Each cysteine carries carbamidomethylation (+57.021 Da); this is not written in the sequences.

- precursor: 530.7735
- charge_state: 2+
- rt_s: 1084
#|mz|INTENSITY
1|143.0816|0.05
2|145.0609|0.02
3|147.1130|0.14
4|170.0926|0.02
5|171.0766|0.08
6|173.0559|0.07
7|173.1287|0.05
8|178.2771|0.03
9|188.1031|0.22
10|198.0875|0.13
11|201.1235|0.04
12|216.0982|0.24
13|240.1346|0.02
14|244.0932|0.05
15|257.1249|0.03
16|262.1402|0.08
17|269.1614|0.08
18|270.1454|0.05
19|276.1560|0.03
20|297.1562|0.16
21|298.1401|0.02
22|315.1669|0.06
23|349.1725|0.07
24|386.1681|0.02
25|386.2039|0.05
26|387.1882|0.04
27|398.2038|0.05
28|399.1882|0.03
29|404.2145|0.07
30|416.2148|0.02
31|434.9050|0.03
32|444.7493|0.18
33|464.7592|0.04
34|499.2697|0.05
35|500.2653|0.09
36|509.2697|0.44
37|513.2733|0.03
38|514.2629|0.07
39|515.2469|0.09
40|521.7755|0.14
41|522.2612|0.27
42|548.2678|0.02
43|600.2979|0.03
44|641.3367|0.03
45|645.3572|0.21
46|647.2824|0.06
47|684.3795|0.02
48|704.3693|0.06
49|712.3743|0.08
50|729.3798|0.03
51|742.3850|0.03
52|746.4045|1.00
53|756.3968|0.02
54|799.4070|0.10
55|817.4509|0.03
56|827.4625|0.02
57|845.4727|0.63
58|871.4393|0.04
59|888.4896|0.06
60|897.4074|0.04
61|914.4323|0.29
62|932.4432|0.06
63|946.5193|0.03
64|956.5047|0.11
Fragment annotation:
* 147.11 = y1 +K
* 262.14 = y2 +D
* 548.27 = y5 +QTG
* 513.27 = b4
* 641.34 = b5 +Q
* 742.39 = b6 +T
* 799.41 = b7 +G
* 914.43 = b8 +D
* 897.41 = b8-NH3
* 522.26 = precursor-NH3²⁺
Sequence: LERNQTGDK
How sure: probable, 95%
Modifications: none
Theoretical neutral mass: 1059.5309 Da
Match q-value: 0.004
Precursor neutral mass: 1059.532 Da
Order taken from the database: L1-N4

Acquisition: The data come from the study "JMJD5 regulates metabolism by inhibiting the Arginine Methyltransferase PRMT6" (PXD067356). Organisms in this study: Homo sapiens and Mus musculus. Proteins were cut into peptides with trypsin. MS instrument: Orbitrap Fusion Lumos | fragmentation: HCD.